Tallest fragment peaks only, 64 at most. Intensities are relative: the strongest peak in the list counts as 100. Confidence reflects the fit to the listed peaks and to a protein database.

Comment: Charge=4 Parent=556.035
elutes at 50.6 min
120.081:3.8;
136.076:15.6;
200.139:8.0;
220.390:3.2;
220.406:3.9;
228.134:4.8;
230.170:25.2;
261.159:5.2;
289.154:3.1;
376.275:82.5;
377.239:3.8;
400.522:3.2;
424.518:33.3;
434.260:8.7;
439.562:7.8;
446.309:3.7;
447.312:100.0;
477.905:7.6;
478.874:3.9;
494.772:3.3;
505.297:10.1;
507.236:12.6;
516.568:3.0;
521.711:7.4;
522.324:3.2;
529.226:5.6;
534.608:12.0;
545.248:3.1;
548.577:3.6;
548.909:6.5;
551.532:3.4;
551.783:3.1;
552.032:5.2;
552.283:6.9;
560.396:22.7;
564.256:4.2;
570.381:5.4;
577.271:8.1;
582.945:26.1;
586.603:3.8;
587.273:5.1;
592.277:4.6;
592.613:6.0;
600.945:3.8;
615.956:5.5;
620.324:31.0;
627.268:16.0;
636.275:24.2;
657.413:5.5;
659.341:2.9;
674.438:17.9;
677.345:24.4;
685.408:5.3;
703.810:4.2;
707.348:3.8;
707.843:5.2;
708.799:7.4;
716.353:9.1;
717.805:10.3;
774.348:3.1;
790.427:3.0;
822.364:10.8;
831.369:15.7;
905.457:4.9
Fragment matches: 376.275 is y1 +K[+229.1629], 447.312 is y2 +A, 560.396 is y3 +L, 674.438 is y4 +N, 552.283 is y7^2+ +D[+37.9469]YI, 716.353 is y10^2+ +DNV, 377.239 is b1 +[+229.1629]-F, 434.260 is b2 +G, 505.297 is b3 +A, 620.324 is b4 +D, 677.345 is b5 +G, 790.427 is b6 +L, 905.457 is b7 +D, 657.413 is y4-NH3, 707.348 is y10-H2O^2+, 707.843 is y10-NH3^2+, 659.341 is b5-H2O, 551.532 is parent-H2O^4+, 551.783 is parent-NH3^4+, 200.139 is internal IN-CO, 228.134 is internal IN, 120.081 is immonium F, 136.076 is immonium Y, 230.170 is cleaved tag, 552.032 is parent-NH3^4+ M+1
Best match: [+229.1629]-FGADGLDNVDYINLAK[+229.1629], carrying a calcium ion in place of two protons (+37.947 Da) at an undetermined site
Match probability: 0.90
Precursor neutral mass: 2220.111 Da

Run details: The sample material stems from Oceanidesulfovibrio marinus. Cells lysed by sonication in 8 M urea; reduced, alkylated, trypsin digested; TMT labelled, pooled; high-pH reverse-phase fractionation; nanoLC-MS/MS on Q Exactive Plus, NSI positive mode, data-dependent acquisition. The sample: run type: fraction series; strain: CS1; material: cells. Cleavage enzyme: trypsin. The fragmentation method was HCD, and the measurements were made on Q Exactive Plus.